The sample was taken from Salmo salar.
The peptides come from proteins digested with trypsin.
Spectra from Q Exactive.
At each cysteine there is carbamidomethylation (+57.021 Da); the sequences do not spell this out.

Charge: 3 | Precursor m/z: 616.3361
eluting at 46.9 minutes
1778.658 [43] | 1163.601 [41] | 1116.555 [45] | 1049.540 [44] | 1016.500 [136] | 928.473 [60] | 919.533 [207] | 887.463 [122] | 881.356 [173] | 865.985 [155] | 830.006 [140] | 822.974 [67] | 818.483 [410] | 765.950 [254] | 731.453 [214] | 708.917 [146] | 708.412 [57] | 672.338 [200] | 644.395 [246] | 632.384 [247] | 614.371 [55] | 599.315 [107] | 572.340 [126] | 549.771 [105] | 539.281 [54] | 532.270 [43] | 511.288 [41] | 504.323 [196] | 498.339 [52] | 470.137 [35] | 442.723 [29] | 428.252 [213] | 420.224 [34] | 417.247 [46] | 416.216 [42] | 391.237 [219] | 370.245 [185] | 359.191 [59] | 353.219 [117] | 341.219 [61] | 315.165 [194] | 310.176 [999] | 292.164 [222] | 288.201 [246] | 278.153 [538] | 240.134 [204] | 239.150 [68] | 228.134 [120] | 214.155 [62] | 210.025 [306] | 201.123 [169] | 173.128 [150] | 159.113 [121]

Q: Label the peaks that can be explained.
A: 278.153 is y2, 818.483 is y7, 632.384 is y5, 391.237 is y3, 731.453 is y6, 428.252 is int LKGE, 919.533 is y8, 240.134 is b2-NH3, 672.338 is b12++, 504.323 is y4, 315.165 is int KGE, 370.245 is b3, 353.219 is b3-NH3, 599.315 is b11-H2O++, 549.771 is b10-H2O++, 239.150 is b2-H2O, 341.219 is int VQL, 928.473 is b8, 498.339 is b4, 1116.555 is b10, 416.216 is int TSVQ, 1163.601 is y10

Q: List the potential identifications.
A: KQLKGEDETSVQLIMK (99%)